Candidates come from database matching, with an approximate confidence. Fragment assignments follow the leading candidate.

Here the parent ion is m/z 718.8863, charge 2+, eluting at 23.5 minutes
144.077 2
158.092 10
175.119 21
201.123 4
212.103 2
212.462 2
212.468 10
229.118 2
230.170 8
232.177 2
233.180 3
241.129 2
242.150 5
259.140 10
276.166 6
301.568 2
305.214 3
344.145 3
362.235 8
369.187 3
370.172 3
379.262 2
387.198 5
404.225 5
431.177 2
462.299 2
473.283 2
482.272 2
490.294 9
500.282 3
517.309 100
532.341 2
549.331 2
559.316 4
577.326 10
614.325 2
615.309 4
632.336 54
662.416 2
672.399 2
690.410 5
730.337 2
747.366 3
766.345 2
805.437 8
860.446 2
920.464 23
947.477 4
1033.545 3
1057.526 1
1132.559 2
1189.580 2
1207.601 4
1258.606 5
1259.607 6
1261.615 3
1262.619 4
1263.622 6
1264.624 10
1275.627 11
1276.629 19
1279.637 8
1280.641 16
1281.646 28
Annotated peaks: [(175.119, "y1 +R"), (276.166, "y2 +T"), (404.225, "y3 +Q"), (517.309, "y4 +L"), (632.336, "y5 +D"), (747.366, "y6 +D"), (860.446, "y7 +L"), (947.477, "y8 +S"), (362.235, "b1 +[TMTpro]-G"), (490.294, "b2 +Q"), (577.326, "b3 +S"), (690.410, "b4 +L"), (805.437, "b5 +D"), (920.464, "b6 +D"), (1033.545, "b7 +L"), (158.092, "y1-NH3"), (259.140, "y2-NH3"), (387.198, "y3-NH3"), (500.282, "y4-NH3"), (614.325, "y5-H2O"), (615.309, "y5-NH3"), (730.337, "y6-NH3"), (1057.526, "y9-H2O"), (559.316, "b3-H2O"), (672.399, "b4-H2O"), (462.299, "a2"), (549.331, "a3"), (662.416, "a4"), (201.123, "int. SL"), (229.118, "int. LD"), (242.150, "int. LQ"), (344.145, "int. LDD"), (431.177, "int. SLDD"), (305.214, "tag ion")]
Top hit: [TMTpro]-GQSLDDLQTR, firm, 99%
Modifications: a TMTpro tag on the N-terminus | Molecular formula: C53[13C]7H102N16[15N]2O22 | Monoisotopic mass: 1435.7592 Da | Mass error: -0.8 ppm | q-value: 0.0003 | Source protein: Golgin A3 (Golga3, D3ZLD5) | Position in protein: 733-742 | Measured neutral mass: 1435.758 Da

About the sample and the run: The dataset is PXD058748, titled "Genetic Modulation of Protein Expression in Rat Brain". Source organism: Rattus norvegicus. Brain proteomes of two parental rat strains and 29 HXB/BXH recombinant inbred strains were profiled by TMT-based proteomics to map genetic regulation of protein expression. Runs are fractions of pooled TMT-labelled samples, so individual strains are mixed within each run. The sample: material: whole brain. Enzymatic digestion was performed using trypsin. Fragmentation by HCD; spectra measured on Orbitrap Fusion.